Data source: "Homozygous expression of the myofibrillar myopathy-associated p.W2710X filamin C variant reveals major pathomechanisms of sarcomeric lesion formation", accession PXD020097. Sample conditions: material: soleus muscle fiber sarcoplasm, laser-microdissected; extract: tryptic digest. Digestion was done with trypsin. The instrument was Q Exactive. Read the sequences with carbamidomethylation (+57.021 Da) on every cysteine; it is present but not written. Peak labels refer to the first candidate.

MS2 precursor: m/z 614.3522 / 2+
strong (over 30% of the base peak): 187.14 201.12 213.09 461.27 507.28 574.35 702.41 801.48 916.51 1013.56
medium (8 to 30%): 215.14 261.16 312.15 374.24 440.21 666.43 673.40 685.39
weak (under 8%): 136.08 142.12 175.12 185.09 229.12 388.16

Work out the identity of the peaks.
y3+ (261.16); y4+ (374.24); y5+ (461.27); y6+ (574.35); y7+ (702.41); y8+ (801.48); y9+ (916.51); y10+ (1013.56); y10++ (507.28); b2+ (215.14); y7-NH3+ (685.39); a2+ (187.14); int PD-CO (185.09); int IS (201.12); int PD (213.09); int PDV (312.15); int PDVQ (440.21)

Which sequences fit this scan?
TIPDVQISLGGK (prob. 99%)

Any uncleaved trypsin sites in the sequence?
No, none.

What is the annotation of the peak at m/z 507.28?
m/z 507.28 is due to y10++, that is, the last 10 residues (PDVQISLGGK), charge 2+.